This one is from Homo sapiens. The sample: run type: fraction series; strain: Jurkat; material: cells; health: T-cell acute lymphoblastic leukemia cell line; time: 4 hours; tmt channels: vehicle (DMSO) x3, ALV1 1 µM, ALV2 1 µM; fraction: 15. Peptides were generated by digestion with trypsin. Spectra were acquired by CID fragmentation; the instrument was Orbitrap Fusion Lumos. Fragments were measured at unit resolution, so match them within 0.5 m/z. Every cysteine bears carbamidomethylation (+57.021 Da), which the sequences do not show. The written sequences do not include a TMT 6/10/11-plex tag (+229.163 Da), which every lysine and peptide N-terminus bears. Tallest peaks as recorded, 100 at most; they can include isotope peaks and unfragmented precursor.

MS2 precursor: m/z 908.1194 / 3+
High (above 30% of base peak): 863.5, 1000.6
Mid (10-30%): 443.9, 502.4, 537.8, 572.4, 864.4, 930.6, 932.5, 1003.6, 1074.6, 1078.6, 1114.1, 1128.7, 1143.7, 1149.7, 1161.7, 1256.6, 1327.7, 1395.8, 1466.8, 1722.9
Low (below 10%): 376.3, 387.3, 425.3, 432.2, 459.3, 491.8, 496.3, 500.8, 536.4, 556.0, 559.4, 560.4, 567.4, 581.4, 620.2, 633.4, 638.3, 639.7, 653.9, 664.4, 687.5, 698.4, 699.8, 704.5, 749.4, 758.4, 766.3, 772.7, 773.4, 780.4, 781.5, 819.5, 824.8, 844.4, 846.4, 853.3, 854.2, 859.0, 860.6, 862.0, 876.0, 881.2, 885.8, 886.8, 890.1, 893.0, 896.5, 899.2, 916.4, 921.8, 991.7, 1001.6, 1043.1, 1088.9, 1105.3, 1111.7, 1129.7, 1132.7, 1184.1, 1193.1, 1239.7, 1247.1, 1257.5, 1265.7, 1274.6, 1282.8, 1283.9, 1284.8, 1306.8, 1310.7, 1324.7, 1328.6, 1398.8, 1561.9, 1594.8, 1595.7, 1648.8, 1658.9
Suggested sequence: TQSSAS(+27.99)LAASYAAQQHPQAAASYR, 80%
Measured neutral mass: 2721.336 Da
Peak annotations: 425.3 y3, 496.3 y4, 567.4 y5, 638.3 y6, 863.5 y8, 1000.6 y9, 500.8 y9++, 1128.7 y10, 1256.6 y11, 1327.7 y12, 664.4 y12++, 1398.8 y13, 1561.9 y14, 781.5 y14++, 1648.8 y15, 1132.7 y22++, 459.3 b2, 633.4 b4, 704.5 b5, 819.5 b6, 932.5 b7, 1003.6 b8, 502.4 b8++, 1074.6 b9, 537.8 b9++, 1161.7 b10, 1324.7 b11, 1395.8 b12, 698.4 b12++, 1466.8 b13, 1594.8 b14, 1722.9 b15, 862.0 b15++, 930.6 b16++, 1043.1 b18++, 1078.6 b19++, 1114.1 b20++, 1149.7 b21++, 1143.7 b10-H2O, 1306.8 b11-H2O, 864.4 y8 iso1, 1001.6 y9 iso1, 1129.7 y10 iso1, 1257.5 y11 iso1, 1328.6 y12 iso1, 1595.7 b14 iso1